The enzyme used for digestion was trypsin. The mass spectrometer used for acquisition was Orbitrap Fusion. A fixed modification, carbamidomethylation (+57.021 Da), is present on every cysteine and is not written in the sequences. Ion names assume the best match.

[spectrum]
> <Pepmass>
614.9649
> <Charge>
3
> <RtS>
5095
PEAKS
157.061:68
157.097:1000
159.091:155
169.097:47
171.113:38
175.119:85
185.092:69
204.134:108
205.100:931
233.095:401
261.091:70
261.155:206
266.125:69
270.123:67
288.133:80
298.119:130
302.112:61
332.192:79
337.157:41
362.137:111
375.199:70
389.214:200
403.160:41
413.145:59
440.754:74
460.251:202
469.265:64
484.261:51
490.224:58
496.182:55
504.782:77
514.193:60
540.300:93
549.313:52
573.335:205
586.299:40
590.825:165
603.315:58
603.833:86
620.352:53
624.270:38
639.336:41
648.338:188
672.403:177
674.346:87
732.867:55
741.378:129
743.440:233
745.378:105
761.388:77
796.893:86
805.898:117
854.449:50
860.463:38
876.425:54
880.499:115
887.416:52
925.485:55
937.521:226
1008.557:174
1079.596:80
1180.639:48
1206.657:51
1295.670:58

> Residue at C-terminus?
Lysine, K.

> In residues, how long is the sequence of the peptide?
Peptide length = 19 residues.

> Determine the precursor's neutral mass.
By the relation M = (m/z − 1.00728) × 3, M is 1841.873 Da.

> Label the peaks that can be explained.
- imm. W, 159.091
- internal AV, 171.113
- y2, 204.134
- a2, 205.100
- b2, 233.095
- internal ME, 261.091
- y3, 261.155
- internal AGH, 266.125
- internal WD, 302.112
- y4, 332.192
- b3, 362.137
- y5, 389.214
- internal WDT, 403.160
- y10(2+), 440.754
- y6, 460.251
- y11(2+), 469.265
- y12(2+), 504.782
- y13(2+), 540.300
- y7, 573.335
- y14(2+), 590.825
- y15-H2O(2+), 639.336
- y15(2+), 648.338
- y8, 672.403
- y16-NH3(2+), 732.867
- y16(2+), 741.378
- y9, 743.440
- y17-H2O(2+), 796.893
- y17(2+), 805.898
- y10, 880.499
- y11, 937.521
- y12, 1008.557
- y13, 1079.596
- y14, 1180.639
- y15, 1295.670

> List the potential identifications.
{"TMEWDTAAGHAVLAGAGGK": "99%"}
Another precursor seems to contribute: QAVTSAGMGCMAALDAER (3+), giving y1 175.119, y3 375.199, y4 490.224, y6 674.346, y7 745.378, y8 876.425